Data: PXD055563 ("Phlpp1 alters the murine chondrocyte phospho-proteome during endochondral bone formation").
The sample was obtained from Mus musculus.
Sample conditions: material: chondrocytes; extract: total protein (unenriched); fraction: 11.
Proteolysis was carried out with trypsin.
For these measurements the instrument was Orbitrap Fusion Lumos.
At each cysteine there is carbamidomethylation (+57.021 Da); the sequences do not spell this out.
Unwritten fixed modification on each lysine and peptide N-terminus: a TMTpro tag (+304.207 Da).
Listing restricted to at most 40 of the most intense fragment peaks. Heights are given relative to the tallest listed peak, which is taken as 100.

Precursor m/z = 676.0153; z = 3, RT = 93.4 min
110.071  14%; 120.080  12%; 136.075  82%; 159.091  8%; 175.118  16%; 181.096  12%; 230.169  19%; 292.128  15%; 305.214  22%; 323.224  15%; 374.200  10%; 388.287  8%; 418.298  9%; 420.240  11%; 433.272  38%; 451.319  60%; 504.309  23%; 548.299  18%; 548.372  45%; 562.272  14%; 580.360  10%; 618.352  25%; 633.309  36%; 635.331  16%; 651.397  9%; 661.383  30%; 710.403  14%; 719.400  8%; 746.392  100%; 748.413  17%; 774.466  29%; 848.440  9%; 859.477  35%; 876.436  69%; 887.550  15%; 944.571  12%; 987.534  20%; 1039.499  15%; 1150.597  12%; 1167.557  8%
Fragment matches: [(175.118, "y1 +R"), (562.272, "y4 +NSW"), (633.309, "y5 +A"), (746.392, "y6 +L"), (859.477, "y7 +I"), (987.534, "y8 +Q"), (1150.597, "y9 +Y"), (433.272, "b1 +Q"), (504.309, "b2 +A"), (618.352, "b3 +N"), (876.436, "b5 +EE"), (1039.499, "b6 +Y"), (1167.557, "b7 +Q"), (848.440, "a5"), (292.128, "internal-YQ"), (136.075, "imm. Y"), (159.091, "imm. W"), (305.214, "intact tag")]
Call: QANEEYQILANSWR, firm
Chemical formula: C83[13C]7H137N23[15N]2O28 | Mass error: +0.0 ppm | Explained intensity: 58% | Cleavages seen: 10 of 13 | Protein: Dolichyl-diphosphooligosaccharide--protein glycosyltransferase subunit TUSC3 (Tusc3, Q8BTV1) | Order not fixed by the main ion series: N11-W13
Probably co-isolated: DQLLLGPTYATPK (3+, m/z 675.73): y1 451.319, b2 548.299, y2 548.372, b3 661.383, b4 774.466, b5 887.550, b6 944.571